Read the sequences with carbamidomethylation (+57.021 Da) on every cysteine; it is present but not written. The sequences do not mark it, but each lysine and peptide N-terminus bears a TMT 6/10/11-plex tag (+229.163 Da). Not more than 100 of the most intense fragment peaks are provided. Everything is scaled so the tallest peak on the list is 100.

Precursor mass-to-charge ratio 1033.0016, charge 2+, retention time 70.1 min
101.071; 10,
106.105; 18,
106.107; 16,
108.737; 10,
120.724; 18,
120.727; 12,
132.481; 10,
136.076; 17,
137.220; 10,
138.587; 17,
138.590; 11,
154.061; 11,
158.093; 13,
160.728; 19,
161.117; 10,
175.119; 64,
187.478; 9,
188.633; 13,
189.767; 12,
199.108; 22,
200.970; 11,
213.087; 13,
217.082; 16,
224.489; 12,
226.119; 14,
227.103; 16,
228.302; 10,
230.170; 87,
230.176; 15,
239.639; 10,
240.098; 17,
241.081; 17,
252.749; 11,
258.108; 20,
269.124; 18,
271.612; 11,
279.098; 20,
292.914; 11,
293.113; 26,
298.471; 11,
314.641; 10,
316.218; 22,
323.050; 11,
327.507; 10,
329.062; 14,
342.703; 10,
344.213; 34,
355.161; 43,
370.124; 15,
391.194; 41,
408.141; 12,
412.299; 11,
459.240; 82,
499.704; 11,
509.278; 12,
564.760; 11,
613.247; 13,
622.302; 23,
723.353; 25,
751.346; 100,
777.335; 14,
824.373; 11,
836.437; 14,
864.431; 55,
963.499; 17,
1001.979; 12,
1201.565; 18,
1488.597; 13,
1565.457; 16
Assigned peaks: y1 at 175.119 | y3 at 391.194 | y6 at 777.335 | y10 at 1201.565 | b1 at 344.213 | b2 at 459.240 | b3 at 622.302 | b4 at 751.346 | b5 at 864.431 | b6 at 963.499 | y1-17 at 158.093 | a1 at 316.218 | a4 at 723.353 | a5 at 836.437 | internal PEQ at 355.161 | internal DYE at 408.141 | internal PEQEE at 613.247 | imm Q at 101.071 | imm Y at 136.076 | whole tag at 230.170
Call: NDYEIVVPEQEESER
Confidence: 0.99
Modified residues: only the fixed ones
Elemental formula: C85[13C]4H138N21[15N]O34
Calculated monoisotopic mass: 2063.9850 Da
Share of listed intensity explained: 52%
Cleavages seen: 9 of 14
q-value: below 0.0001
Taxon: Drosophila melanogaster
Residues whose order the peaks leave open: V7-E9, Q10-E12, S13-E14

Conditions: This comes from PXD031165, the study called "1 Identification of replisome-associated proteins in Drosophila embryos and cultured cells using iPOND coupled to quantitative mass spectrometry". The sample is from Drosophila melanogaster. iPOND (isolation of proteins on nascent DNA) coupled to TMT quantitative proteomics was used to identify replication fork-associated proteins in post-MZT Drosophila embryos and cultured S2 cells. EdU pulse-labelled samples were compared with thymidine chase controls across biological replicates multiplexed in one TMT experiment per system. The sample: material: whole embryos; time: 3-5 h after egg laying (post-MZT); extract: iPOND streptavidin pull-down of EdU-labelled nascent chromatin; multiplexed conditions: EdU pulse and thymidine chase replicates. Digestion was done with trypsin. Which fragmentation method? HCD.